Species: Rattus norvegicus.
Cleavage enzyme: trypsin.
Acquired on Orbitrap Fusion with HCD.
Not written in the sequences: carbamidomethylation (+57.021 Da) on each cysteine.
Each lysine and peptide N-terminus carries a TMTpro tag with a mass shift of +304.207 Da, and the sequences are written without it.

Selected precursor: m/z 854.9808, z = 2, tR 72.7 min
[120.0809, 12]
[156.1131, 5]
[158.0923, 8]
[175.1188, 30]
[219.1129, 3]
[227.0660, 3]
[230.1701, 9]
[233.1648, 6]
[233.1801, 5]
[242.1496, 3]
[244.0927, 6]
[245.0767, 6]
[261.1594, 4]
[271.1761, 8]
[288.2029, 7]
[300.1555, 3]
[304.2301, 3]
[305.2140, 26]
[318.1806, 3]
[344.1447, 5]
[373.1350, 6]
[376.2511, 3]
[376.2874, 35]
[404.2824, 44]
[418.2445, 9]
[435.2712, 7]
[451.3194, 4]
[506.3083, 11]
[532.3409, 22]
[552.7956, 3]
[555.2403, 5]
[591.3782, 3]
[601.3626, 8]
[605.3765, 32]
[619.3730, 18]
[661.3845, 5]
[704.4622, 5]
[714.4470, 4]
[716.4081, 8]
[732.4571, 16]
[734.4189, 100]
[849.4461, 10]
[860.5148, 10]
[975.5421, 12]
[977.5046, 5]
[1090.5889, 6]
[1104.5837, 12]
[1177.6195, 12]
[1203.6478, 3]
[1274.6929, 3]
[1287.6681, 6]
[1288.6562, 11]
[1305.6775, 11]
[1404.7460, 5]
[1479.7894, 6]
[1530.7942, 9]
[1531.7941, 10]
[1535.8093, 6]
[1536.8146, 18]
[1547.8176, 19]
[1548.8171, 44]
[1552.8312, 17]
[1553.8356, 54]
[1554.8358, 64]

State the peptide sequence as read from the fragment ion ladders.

With m/z 854.9808 and charge 2+, the precursor has a neutral mass of 1707.947 Da.

y fragments, read from the C-terminus, starting with one water and one proton (19.018):
y1 175.1188: +156.1010 = R
y2 288.2029: +113.0841 = L/I
y3 435.2712: +147.0683 = F
y4 506.3083: +71.0371 = A
y5 605.3765: +99.0682 = V
y6 734.4189: +129.0424 = E
y7 849.4461: +115.0272 = D
y8 977.5046: +128.0585 = Q
y9 1090.5889: +113.0843 = L/I
y10 1177.6195: +87.0306 = S
y11 1305.6775: +128.0580 = Q
Delta mass, final y ion to intact peptide (MH+): 403.28 = V with the terminal +304.21

b series, reading in from the N-terminus, initial value a proton (1.007):
b1 404.2824: +403.2751 = V with the terminal +304.21
b2 532.3409: +128.0585 = Q
b3 619.3730: +87.0321 = S
b4 732.4571: +113.0841 = L/I
b5 860.5148: +128.0577 = Q
b6 975.5421: +115.0273 = D
b7 1104.5837: +129.0416 = E
b8 1203.6478: +99.0641 = V
b9 1274.6929: +71.0451 = A
Whole peptide (MH+, less water) minus the last b ion: 416.25 = residues not identified by this step

VQSLQDEVAFLR matches; calculated mass 1707.948 Da. The mass differences alone cannot distinguish L from I.

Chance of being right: 99%
Peak annotations: 120.0809 is immonium F; 158.0923 is y1-NH3; 175.1188 is y1; 219.1129 is internal-AF; 227.0660 is internal-DE-H2O; 233.1648 is internal-FL-CO; 242.1496 is internal-LQ; 244.0927 is internal-QD; 245.0767 is internal-DE; 261.1594 is internal-FL; 271.1761 is y2-NH3; 288.2029 is y2; 300.1555 is internal-EVA; 305.2140 is cleaved tag; 318.1806 is internal-VAF; 344.1447 is internal-DEV; 373.1350 is internal-QDE; 376.2874 is a1; 404.2824 is b1; 418.2445 is y3-NH3; 435.2712 is y3; 506.3083 is y4; 532.3409 is b2; 591.3782 is a3; 601.3626 is b3-H2O; 605.3765 is y5; 619.3730 is b3; 704.4622 is a4; 714.4470 is b4-H2O; 716.4081 is y6-H2O; 732.4571 is b4; 734.4189 is y6; 849.4461 is y7; 860.5148 is b5; 975.5421 is b6; 977.5046 is y8; 1090.5889 is y9; 1104.5837 is b7; 1177.6195 is y10; 1203.6478 is b8; 1274.6929 is b9; 1287.6681 is y11-H2O; 1288.6562 is y11-NH3; 1305.6775 is y11